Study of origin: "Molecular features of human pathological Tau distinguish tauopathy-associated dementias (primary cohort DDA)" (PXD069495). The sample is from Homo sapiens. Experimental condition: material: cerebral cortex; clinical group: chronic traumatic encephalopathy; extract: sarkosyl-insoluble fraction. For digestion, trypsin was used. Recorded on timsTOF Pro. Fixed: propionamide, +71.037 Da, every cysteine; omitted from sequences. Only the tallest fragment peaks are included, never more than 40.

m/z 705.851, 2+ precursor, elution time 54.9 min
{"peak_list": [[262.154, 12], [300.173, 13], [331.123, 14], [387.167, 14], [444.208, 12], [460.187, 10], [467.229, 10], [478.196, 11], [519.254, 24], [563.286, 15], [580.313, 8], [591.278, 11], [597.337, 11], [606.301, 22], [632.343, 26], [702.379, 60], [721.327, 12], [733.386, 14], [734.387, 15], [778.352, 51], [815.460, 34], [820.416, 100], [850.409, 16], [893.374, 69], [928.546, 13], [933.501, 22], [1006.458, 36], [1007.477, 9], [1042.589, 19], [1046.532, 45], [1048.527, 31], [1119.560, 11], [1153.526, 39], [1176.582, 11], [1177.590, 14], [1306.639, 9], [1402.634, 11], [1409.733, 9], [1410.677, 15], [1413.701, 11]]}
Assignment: FSGADISTLAADSR, very strong
Mods: none
Molecular formula: C59H95N17O23
From protein: Kinase non-catalytic C-lobe domain-containing protein 1 (KNDC1, Q76NI1)
Residues: 1709-1722
Species: Homo sapiens
Observed mass: 1409.687 Da
Stretches of unproven order: F1-S2, A10-D12, S13-R14
Labelled peaks: 262.154: y2, 331.123: internal SGAD, 460.187: b5-H2O, 478.196: b5, 519.254: y5, 563.286: a6, 591.278: b6, 632.343: y6, 733.386: y7, 820.416: y8, 933.501: y9, 1048.527: y10, 1119.560: y11, 1176.582: y12, 1177.590: y12 13C